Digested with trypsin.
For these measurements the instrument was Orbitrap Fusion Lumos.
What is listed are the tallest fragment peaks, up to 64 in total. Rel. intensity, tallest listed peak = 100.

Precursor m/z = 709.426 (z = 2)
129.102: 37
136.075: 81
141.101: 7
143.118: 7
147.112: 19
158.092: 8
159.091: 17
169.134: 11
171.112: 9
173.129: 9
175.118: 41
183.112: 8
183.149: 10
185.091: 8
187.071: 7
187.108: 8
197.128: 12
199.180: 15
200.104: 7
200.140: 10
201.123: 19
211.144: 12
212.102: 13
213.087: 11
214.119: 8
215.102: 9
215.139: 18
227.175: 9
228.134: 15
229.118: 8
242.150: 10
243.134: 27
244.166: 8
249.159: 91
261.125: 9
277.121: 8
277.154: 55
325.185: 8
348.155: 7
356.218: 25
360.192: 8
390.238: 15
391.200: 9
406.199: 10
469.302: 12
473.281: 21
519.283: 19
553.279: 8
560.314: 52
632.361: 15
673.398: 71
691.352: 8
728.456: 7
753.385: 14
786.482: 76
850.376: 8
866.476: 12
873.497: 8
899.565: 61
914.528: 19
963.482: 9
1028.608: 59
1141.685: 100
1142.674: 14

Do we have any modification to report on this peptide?
Modifications to report: none.

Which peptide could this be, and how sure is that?
YILELLISGLQR
Estimated confidence: secure

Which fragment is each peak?
1141.685 → y10
249.159 → a2
136.075 → imm. Y
786.482 → y7
673.398 → y6
899.565 → y8
1028.608 → y9
277.154 → b2
560.314 → y5
175.118 → y1
243.134 → int. LE
356.218 → int. ILE
473.281 → y4
201.123 → int. IS
519.283 → b4
215.139 → int. LE-CO
632.361 → b5
199.180 → int. IL-CO
390.238 → b3
469.302 → int. ILEL
242.150 → int. LQ
173.129 → int. IS-CO
171.112 → int. GL
227.175 → int. IL
158.092 → y1-NH3
183.112 → int. IS-H2O
143.118 → int. GL-CO

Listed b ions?
b2, b3, b4 and b5.

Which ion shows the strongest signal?
m/z 1141.685 is due to y10, that is, the last 10 residues (LELLISGLQR), charge 1+.

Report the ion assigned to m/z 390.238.
At m/z 390.238: b3, corresponding to the first 3 residues (YIL), charge 1+.